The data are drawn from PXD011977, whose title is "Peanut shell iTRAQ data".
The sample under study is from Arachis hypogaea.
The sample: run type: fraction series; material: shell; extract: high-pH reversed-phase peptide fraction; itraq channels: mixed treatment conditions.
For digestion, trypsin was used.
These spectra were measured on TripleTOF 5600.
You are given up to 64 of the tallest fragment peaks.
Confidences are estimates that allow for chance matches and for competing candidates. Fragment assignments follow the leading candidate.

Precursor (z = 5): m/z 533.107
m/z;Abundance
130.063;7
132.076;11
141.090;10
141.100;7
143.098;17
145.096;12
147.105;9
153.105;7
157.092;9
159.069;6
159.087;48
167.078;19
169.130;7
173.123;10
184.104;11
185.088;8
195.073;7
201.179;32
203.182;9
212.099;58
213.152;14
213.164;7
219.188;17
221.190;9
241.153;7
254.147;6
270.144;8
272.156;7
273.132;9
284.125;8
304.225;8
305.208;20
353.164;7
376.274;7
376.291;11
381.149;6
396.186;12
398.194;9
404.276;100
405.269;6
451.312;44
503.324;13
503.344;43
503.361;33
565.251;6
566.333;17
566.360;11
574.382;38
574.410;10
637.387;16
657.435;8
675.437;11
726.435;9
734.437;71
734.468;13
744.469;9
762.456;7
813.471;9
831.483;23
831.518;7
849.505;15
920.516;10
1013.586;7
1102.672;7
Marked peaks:
- y1, 451.312
- y3, 637.387
- y4, 734.437
- y5, 920.516
- b1, 404.276
- b2, 503.344
- b3, 574.382
- b4, 675.437
- b5, 762.456
- b6, 849.505
- b4-H2O, 657.435
- b5-H2O, 744.469
- b6-H2O, 831.483
- a1, 376.291
- a5, 734.468
- internal PAD, 284.125
- internal PSPN, 396.186
Possible sequences:
1. [+304.2054]-VVATSSISAIIPSPNWPADK[+304.2054] | very high
Elemental formula: C107[13C]14H197N29[15N]2O35; Theoretical neutral mass: 2660.4999 Da; Intensity explained: 43%; Cleavages seen: 10 of 19; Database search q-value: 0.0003; From protein: NAD-dependent epimerase/dehydratase domain-containing protein (Ahy_B01g051712, A0A445AMQ8); Residues: 120-139; Taxon: Arachis hypogaea; Stretches of unproven order: I7-N15, A18-D19